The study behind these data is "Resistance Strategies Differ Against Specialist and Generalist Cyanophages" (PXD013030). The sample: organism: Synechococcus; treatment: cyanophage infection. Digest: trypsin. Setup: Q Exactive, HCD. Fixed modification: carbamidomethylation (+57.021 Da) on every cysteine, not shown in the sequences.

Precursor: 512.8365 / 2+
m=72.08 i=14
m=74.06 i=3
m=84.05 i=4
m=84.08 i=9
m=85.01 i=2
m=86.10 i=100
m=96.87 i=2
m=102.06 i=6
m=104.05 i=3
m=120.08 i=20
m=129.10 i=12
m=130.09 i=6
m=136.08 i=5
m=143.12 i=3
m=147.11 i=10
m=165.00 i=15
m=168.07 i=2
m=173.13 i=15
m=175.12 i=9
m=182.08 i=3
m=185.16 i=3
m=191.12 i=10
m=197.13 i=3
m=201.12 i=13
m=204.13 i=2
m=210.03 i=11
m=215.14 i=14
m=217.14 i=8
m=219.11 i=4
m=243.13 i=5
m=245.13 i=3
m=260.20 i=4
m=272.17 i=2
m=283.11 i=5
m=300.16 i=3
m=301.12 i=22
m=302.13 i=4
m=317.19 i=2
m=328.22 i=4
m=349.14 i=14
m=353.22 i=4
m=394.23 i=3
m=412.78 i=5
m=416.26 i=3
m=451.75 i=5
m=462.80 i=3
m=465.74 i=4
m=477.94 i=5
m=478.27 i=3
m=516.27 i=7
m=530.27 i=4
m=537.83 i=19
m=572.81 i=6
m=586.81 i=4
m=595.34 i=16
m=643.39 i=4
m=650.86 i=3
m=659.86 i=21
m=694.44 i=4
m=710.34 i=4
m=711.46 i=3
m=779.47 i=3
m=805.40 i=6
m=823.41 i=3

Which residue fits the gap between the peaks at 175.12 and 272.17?
The spacing of 97.05 matches proline (P), whose residue mass is 97.05.

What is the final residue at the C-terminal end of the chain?
Arginine (R)

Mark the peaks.
L/I immonium = 86.10, a2 = 173.13, b2 = 201.12, y1 = 175.12, y7 2+ = 412.78, b4-H2O = 353.22, y6 = 711.46, y2 = 272.17

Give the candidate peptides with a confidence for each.
SLIGLLRPR (90%)